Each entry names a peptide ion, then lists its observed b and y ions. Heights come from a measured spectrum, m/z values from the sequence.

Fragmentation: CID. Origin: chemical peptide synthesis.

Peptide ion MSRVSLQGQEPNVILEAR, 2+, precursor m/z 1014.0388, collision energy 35
375.181 : 7 b3
375.199 : 7 y3
474.249 : 2 b4
488.283 : 5 y4
494.256 : 1 b9++
561.281 : 2 b5
601.367 : 8 y5
607.303 : 1 b11++
613.330 : 1 y11++
664.325 : 1 b12++
674.365 : 4 b6
677.360 : 1 y12++
700.435 : 4 y6
713.859 : 6 b13++
733.902 : 1 y13++
770.401 : 2 b14++
802.424 : 9 b7
814.478 : 3 y7
826.943 : 2 b15++
826.952 : 2 y15++
859.445 : 6 b8
891.464 : 1 b16++
905.003 : 12 y16++
911.531 : 100 y8
926.983 : 2 b17++
948.518 : 4 y17++
987.504 : 20 b9
1040.573 : 12 y9
1116.547 : 70 b10
1168.632 : 5 y10
1213.599 : 1 b11
1225.654 : 31 y11
1327.642 : 7 b12
1353.712 : 10 y12
1426.711 : 10 b13
1466.796 : 7 y13
1539.795 : 12 b14
1553.828 : 13 y14
1652.879 : 17 b15
1652.897 : 17 y15
1781.921 : 43 b16
1852.959 : 10 b17

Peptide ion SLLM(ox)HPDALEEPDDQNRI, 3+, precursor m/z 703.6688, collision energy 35
201.123 : 1 b2
288.203 : 2 y2
314.207 : 1 b3
323.169 : 1 y5++
348.181 : 1 b6++
402.246 : 6 y3
429.209 : 92 y7++
441.213 : 3 b8++
461.243 : 2 b4
493.731 : 7 y8++
497.755 : 8 b9++
530.305 : 7 y4
558.252 : 7 y9++
562.276 : 30 b10++
598.302 : 5 b5
626.798 : 100 b11++
645.331 : 11 y5
675.324 : 22 b12++
695.354 : 8 b6
732.837 : 4 b13++
756.352 : 3 y13++
760.358 : 10 y6
790.351 : 4 b14++
810.381 : 3 b7
824.882 : 4 y14++
854.380 : 6 b15++
857.411 : 88 y7
881.419 : 6 b8
898.399 : 3 y15++
911.402 : 4 b16++
954.941 : 16 y16++
986.454 : 12 y8
989.452 : 11 b17++
994.503 : 16 b9
1011.483 : 1 y17++
1115.496 : 4 y9
1123.545 : 15 b10
1228.580 : 1 y10
1252.588 : 36 b11
1299.618 : 1 y11

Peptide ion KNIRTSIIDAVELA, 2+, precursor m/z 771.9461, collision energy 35
243.145 : 1 b2
332.182 : 1 y3
356.229 : 1 b3
407.251 : 1 b7++
431.250 : 1 y4
463.793 : 1 b8++
502.287 : 1 y5
512.330 : 3 b4
521.306 : 4 b9++
556.825 : 10 b10++
594.335 : 1 y11++
606.359 : 16 b11++
613.378 : 7 b5
617.314 : 1 y6
670.880 : 69 b12++
700.410 : 3 b6
727.422 : 100 b13++
730.398 : 1 y7
813.494 : 7 b7
843.482 : 1 y8
926.578 : 13 b8
930.514 : 1 y9
1031.562 : 1 y10
1041.605 : 17 b9
1112.642 : 6 b10
1187.663 : 1 y11
1211.711 : 11 b11
1300.747 : 2 y12
1340.753 : 3 b12
1414.790 : 2 y13

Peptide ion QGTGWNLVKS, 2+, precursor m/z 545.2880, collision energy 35
186.087 : 5 b2
234.145 : 100 y2
287.135 : 5 b3
333.213 : 40 y3
344.156 : 2 b4
373.713 : 1 y6++
402.224 : 1 y7++
446.297 : 22 y4
452.748 : 7 y8++
481.259 : 3 y9++
492.767 : 7 b9++
530.236 : 4 b5
560.340 : 46 y5
644.279 : 3 b6
746.420 : 16 y6
757.363 : 8 b7
803.441 : 21 y7
856.431 : 66 b8
904.489 : 15 y8
961.510 : 4 y9
984.526 : 1 b9

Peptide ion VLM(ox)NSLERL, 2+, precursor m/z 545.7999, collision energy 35
213.160 : 14 b2
288.203 : 23 y2
309.184 : 1 y5++
360.195 : 15 b3
366.206 : 1 y6++
417.246 : 30 y3
439.724 : 72 y7++
474.238 : 7 b4
480.253 : 100 b8++
496.266 : 27 y8++
530.330 : 31 y4
561.270 : 7 b5
617.362 : 17 y5
674.354 : 7 b6
731.405 : 56 y6
803.397 : 7 b7
878.440 : 66 y7
959.498 : 8 b8
991.524 : 2 y8

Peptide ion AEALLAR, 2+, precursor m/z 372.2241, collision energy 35
201.087 : 1 b2
272.184 : 30 y5++
359.240 : 44 y3
385.208 : 18 b4
472.324 : 38 y4
498.292 : 9 b5
543.361 : 100 y5
569.329 : 2 b6
672.404 : 2 y6